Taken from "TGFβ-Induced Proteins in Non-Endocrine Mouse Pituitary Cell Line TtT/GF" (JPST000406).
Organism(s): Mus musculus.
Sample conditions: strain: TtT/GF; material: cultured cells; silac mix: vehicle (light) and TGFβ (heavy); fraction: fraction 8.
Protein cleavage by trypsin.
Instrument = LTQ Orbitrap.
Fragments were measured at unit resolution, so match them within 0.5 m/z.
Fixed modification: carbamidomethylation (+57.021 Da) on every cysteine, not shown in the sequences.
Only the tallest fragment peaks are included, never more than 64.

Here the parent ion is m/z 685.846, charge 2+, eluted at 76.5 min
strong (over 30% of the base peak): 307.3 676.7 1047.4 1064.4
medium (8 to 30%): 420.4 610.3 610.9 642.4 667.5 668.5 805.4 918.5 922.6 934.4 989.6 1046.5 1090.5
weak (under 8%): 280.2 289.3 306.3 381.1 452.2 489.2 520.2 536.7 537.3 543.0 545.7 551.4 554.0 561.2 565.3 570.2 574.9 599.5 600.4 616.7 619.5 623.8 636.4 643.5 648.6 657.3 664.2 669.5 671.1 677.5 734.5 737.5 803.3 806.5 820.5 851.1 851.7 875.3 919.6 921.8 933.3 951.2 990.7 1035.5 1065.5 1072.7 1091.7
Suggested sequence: YGDLANWMIPGK[+6.0201], probability 99%
Modified residues: a heavy SILAC label on K12
Molecular formula: C57[13C]6H93N15O17S
Cleavages seen: 7 of 11
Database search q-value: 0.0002
From protein: Succinyl-CoA:3-ketoacid coenzyme A transferase 1, mitochondrial (Oxct1, Q9D0K2)
Protein's organism: Mus musculus
Observed mass: 1369.677 Da
Residues whose order the peaks leave open: Y1-D3, P10-K12
Peak identities: b9 at 1064.4, y3 at 307.3, b9-NH3 at 1047.4, p-H2O^2+ at 676.7, b9-H2O at 1046.5, y4 at 420.4, y8 at 922.6, b8-NH3 at 934.4, b7-NH3 at 803.3, b5 at 520.2, y6 at 737.5, b9 M+1 at 1065.5, y5 at 551.4, y9 at 1035.5, b7 at 820.5, b8-H2O at 933.3